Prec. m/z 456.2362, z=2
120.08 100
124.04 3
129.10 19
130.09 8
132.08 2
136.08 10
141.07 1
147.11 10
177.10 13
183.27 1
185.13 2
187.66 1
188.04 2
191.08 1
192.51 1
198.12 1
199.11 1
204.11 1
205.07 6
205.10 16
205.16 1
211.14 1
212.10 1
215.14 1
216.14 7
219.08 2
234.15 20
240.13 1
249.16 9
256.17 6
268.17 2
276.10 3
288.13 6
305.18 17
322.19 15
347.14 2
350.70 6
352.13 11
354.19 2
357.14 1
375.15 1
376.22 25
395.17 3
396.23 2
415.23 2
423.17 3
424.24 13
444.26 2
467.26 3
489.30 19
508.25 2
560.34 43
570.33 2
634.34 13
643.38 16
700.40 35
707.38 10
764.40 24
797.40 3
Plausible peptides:
1. FGM[+15.9949]AIAASK - very high
Mods: oxidation on M3 | Formula: C40H66N10O12S | Matched intensity: 85% | Protein match: Guanidinoacetate N-methyltransferase (GAMT, Q14353) | Location: 69-77 | Taxon: Homo sapiens | Precursor neutral mass: 910.458 Da | Stretches of unproven order: none
Labelled peaks: 120.08 imm(F), 129.10 y1-H2O+, 130.09 y1-NH3+, 147.11 y1+, 177.10 a2+, 185.13 int AI, 191.08 int M[+15.9949]A-CO, 205.07 int GM[+15.9949], 205.10 b2+, 216.14 y2-H2O+, 219.08 int M[+15.9949]A, 234.15 y2+, 256.17 int AIA, 276.10 int GM[+15.9949]A, 288.13 b3-CH4SO+, 305.18 y3+, 322.19 y7-CH4SO++, 352.13 b3+, 354.19 y7++, 376.22 y4+, 395.17 a4+, 423.17 b4+, 424.24 precursor-CH4SO++, 489.30 y5+, 560.34 y6+, 643.38 y7-CH4SO+, 700.40 y8-CH4SO+, 707.38 y7+, 764.40 y8+

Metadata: The material is from Homo sapiens. Ion dissociation was performed by HCD.